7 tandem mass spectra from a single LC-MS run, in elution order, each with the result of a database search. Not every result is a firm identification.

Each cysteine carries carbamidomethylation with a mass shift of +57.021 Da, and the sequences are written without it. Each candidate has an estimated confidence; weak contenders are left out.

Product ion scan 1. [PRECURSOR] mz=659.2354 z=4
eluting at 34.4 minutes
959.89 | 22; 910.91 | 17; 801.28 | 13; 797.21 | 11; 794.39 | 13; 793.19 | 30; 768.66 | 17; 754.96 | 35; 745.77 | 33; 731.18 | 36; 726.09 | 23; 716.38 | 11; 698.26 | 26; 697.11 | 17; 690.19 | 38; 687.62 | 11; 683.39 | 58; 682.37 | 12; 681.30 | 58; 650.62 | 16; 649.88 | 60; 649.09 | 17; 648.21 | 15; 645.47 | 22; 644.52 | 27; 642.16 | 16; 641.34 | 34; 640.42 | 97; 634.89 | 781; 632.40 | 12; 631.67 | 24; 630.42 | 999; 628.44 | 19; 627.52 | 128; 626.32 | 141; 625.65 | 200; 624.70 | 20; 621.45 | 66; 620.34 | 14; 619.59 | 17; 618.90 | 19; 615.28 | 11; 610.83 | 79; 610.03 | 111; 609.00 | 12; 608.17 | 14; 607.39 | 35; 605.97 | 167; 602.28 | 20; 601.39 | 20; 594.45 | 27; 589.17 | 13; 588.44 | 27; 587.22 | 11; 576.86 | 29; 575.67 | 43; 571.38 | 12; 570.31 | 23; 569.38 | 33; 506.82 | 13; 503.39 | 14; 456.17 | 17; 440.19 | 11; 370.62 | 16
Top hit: EKAEEEGGS(ph)EEEGSDRS(ph)PQES(ph)K (toss-up, 50%) or EKAEEEGGS(ph)EEEGS(ph)DRS(ph)PQESK (long shot, 30%) or EKAEEEGGS(ph)EEEGS(ph)DRSPQES(ph)K (long shot, 10%) or EKAEEEGGSEEEGS(ph)DRS(ph)PQES(ph)K (long shot, 5%)
The peaks do not settle the modification site.
Labelled peaks (top candidate): 634.89: precursor-H3PO4++++ | 625.65: y10++ | 640.42: y16+++ | 690.19: y11++ | 754.96: y12++ | 698.26: b6-H2O | 959.89: y16++

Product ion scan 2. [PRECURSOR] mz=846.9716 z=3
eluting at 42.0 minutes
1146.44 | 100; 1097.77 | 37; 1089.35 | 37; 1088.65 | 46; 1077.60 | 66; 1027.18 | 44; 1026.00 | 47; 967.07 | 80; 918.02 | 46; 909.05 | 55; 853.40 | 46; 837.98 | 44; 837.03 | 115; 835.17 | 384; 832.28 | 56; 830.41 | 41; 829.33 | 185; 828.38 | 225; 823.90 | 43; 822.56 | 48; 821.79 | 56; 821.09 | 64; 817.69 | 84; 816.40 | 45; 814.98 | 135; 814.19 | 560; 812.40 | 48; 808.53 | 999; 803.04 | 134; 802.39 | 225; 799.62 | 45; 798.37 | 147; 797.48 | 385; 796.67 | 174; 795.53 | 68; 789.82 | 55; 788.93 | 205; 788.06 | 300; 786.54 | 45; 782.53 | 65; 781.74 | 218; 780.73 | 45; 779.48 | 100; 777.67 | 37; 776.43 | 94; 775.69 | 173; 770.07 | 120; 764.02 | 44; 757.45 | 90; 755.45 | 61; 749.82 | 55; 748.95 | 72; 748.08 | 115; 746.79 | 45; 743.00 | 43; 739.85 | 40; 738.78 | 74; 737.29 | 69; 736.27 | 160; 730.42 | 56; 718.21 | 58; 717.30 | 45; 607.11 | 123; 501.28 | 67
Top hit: NDGVKESS(ph)ES(ph)TNT(ph)TIEDEDTK (long shot, 10%) or NDGVKESS(ph)ES(ph)TNTT(ph)IEDEDTK (long shot, 10%) or NDGVKES(ph)SES(ph)TNT(ph)TIEDEDTK (long shot, 5%) or NDGVKES(ph)SES(ph)TNTT(ph)IEDEDTK (long shot, 5%)
The peaks do not settle the modification site.
Labelled peaks (top candidate): 814.19: precursor-H3PO4+++ | 796.67: b14-H3PO4++ | 736.27: y6 | 607.11: y5 | 837.03: b14-H2O++ | 1146.44: b19++ or y19-H2O++ | 757.45: y12++ | 737.29: y6 isotope | 730.42: b7 | 821.79: y13++ | 853.40: b15-H3PO4++ | 918.02: b16-H3PO4++

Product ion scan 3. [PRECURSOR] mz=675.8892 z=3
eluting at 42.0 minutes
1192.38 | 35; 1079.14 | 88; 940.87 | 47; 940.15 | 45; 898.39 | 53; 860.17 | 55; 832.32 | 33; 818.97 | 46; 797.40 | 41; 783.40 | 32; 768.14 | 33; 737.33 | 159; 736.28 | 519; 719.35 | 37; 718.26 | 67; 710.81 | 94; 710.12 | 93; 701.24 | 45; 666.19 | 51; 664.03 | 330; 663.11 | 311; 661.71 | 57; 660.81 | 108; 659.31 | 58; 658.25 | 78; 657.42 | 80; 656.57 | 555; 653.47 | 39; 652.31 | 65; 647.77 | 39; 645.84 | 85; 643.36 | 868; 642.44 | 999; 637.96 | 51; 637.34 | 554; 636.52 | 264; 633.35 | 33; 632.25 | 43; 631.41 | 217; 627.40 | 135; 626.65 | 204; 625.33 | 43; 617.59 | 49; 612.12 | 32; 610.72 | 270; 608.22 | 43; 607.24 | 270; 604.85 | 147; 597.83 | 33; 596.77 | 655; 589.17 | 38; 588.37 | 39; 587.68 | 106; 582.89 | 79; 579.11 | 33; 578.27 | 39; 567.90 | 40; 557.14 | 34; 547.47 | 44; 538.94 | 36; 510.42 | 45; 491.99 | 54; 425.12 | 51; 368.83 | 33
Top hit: ESS(ph)ESTNT(ph)T(ph)IEDEDTK (long shot, 20%) or ES(ph)SESTNT(ph)T(ph)IEDEDTK (long shot, 20%) or ESSES(ph)TNT(ph)T(ph)IEDEDTK (long shot, 10%)
The peaks do not settle the modification site.
Labelled peaks (top candidate): 596.77: b10-H3PO4++ | 736.28: y6 | 663.11: y10++ | 607.24: y5 | 737.33: y6 isotope | 710.12: b11++ | 645.84: b10++ | 718.26: y6-H2O | 898.39: b8-H3PO4 | 701.24: b6 | 608.22: y5 isotope | 719.35: y6-H2O isotope | 1192.38: b10-H3PO4 | 783.40: b13-H3PO4++

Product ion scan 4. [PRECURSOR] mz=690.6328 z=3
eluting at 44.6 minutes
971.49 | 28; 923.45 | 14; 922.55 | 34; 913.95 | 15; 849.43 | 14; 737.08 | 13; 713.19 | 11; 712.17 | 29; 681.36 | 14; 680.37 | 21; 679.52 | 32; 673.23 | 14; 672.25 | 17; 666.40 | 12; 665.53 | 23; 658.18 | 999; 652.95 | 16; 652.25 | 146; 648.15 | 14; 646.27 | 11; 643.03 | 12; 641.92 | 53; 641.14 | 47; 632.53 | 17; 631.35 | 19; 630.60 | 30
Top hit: KPEIEDVGS(ph)DEEEEEKK (toss-up, 50%)
Labelled peaks: 658.18: precursor-H3PO4+++ | 922.55: y16-H3PO4++ | 712.17: b6 | 971.49: y16++ | 713.19: b6 isotope

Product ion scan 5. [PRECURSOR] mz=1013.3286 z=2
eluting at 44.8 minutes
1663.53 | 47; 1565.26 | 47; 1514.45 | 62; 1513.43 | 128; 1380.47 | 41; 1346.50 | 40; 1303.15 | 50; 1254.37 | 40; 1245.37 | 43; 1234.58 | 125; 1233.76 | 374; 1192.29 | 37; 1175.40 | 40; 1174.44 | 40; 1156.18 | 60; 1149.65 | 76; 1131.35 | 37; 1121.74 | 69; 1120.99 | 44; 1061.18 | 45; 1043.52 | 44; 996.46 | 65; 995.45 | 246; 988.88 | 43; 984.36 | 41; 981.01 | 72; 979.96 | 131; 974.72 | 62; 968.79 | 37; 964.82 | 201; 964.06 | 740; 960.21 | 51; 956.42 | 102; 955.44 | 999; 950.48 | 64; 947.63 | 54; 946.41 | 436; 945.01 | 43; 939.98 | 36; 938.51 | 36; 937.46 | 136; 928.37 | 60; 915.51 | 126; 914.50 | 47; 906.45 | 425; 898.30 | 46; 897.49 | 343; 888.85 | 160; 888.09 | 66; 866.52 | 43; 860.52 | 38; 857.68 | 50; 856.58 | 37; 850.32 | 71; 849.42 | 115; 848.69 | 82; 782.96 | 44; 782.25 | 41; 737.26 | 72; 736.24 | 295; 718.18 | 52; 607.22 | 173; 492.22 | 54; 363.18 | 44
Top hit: ESS(ph)ES(ph)TNTT(ph)IEDEDTK (long shot, 15%) or ESS(ph)ES(ph)TNT(ph)TIEDEDTK (long shot, 15%) or ES(ph)SES(ph)TNTT(ph)IEDEDTK (long shot, 15%) or ES(ph)SES(ph)TNT(ph)TIEDEDTK (long shot, 15%)
The peaks do not settle the modification site.
Labelled peaks (top candidate): 964.06: precursor-H3PO4++ | 736.24: y6 | 607.22: y5 | 1513.43: y12 | 849.42: y7 | 737.26: y6 isotope | 850.32: y7 isotope | 1514.45: y12 isotope | 492.22: y4 | 718.18: y6-H2O | 1565.26: b13-H3PO4 | 1663.53: b13 | 363.18: y3 | 1245.37: y10 | 1346.50: y11 | 1192.29: b10-H3PO4 | 1131.35: y9

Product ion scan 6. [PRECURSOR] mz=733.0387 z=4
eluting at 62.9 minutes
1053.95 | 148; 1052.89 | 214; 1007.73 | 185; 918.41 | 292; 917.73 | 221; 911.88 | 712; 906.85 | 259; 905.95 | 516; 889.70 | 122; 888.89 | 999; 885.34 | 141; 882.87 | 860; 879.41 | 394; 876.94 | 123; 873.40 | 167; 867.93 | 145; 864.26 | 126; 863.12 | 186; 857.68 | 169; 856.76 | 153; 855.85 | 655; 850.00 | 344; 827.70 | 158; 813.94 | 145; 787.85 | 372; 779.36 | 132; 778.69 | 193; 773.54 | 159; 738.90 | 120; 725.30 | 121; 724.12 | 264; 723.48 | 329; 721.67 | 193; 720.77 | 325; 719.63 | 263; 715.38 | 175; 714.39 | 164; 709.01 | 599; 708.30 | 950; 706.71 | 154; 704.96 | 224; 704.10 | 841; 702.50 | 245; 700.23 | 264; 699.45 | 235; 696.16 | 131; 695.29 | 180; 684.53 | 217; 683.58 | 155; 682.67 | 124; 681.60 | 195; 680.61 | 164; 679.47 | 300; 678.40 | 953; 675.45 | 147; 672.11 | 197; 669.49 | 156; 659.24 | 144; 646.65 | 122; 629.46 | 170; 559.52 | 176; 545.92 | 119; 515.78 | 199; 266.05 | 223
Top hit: unknown

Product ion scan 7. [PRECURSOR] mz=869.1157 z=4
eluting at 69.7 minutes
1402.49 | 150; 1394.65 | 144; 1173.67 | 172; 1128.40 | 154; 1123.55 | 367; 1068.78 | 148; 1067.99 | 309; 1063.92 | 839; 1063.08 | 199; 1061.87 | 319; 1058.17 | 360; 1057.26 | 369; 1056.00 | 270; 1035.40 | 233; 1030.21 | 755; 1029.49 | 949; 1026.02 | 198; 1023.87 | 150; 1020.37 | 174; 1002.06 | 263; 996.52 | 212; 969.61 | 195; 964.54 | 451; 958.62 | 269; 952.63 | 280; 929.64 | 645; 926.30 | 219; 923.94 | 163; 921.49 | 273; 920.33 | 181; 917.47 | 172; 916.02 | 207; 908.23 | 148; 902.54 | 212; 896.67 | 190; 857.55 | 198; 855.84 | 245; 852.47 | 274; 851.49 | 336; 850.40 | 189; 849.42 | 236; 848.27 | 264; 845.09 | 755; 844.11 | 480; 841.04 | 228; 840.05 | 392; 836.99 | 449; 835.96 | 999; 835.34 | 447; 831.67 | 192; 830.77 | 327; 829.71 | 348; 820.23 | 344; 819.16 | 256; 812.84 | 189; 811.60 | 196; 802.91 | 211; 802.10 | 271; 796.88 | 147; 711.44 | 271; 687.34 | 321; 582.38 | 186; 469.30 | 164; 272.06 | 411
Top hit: NGILAIEGTGS(ph)DVDDDMSGDEKQDNESNVDPR via the M+1 peak (toss-up, 40%) or NGILAIEGTGSDVDDDMS(ph)GDEKQDNESNVDPR via the M+1 peak (long shot, 35%) or NGILAIEGTGSDVDDDMS(ph)GDEKQDN(deam)ESNVDPR (long shot, 5%)
Labelled peaks (top candidate): 964.54: b19++ or y26+++ | 272.06: y2 | 851.49: b9-H2O | 687.34: y6 | 921.49: y25+++ | 711.44: b7 | 802.10: y14++ | 926.30: b10 | 1026.02: y18++ or y28+++ | 582.38: b6 | 1173.67: y10 | 469.30: b5 | 1394.65: a14

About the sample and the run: Sample source (organism): Mus musculus. Sample details: material: hippocampus; time: 9 months of age; extract: TiO2-enriched phosphopeptides. The protease used was trypsin. These are CID spectra acquired on LTQ Orbitrap Elite. Low-resolution MS/MS; allow 0.5 m/z on fragment masses.